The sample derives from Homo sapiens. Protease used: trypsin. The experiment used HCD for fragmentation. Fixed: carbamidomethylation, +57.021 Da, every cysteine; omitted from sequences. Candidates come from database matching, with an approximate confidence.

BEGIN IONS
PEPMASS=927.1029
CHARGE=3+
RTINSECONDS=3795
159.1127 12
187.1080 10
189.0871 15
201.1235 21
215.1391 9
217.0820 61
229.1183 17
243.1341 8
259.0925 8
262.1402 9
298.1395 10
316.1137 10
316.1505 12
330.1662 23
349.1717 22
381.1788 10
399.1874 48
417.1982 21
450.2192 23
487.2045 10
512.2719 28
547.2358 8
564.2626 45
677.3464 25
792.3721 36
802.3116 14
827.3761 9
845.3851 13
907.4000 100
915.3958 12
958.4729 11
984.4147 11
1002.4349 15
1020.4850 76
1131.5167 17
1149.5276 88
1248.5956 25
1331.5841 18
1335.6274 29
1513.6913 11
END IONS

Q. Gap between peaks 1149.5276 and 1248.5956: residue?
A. A difference of 99.0680 is observed; it matches valine (V), residue mass 99.0684.

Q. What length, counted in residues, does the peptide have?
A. It contains 25 residues.

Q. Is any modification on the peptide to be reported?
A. No modifications to list.

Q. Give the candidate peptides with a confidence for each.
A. SEISIGEEIEEDLSVEIDDINTSDK, very high

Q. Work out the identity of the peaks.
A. 262.1402 is y2 +DK | 349.1717 is y3 +S | 450.2192 is y4 +T | 564.2626 is y5 +N | 677.3464 is y6 +I | 792.3721 is y7 +D | 907.4000 is y8 +D | 1020.4850 is y9 +I | 1149.5276 is y10 +E | 1248.5956 is y11 +V | 1335.6274 is y12 +S | 217.0820 is b2 +SE | 330.1662 is b3 +I | 417.1982 is b4 +S | 845.3851 is b8 | 958.4729 is b9 +I | 1331.5841 is b12 +EED | 547.2358 is y5-NH3 | 1131.5167 is y10-H2O | 399.1874 is b4-H2O | 512.2719 is b5-H2O | 827.3761 is b8-H2O | 1513.6913 is b14-H2O | 189.0871 is a2 | 159.1127 is int SV-CO | 187.1080 is int SV | 201.1235 is int IS | 215.1391 is int EI-CO | 229.1183 is int DL | 243.1341 is int EI | 259.0925 is int EE | 298.1395 is int DLS-H2O | 316.1137 is int GEE | 316.1505 is int DLS | 487.2045 is int IEED

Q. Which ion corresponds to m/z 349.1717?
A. It is y3 at m/z 349.1717: the last 3 residues (SDK), charge 1+.

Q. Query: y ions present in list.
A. y2, y3, y4, y5, y6, y7, y8, y9, y10, y11 and y12.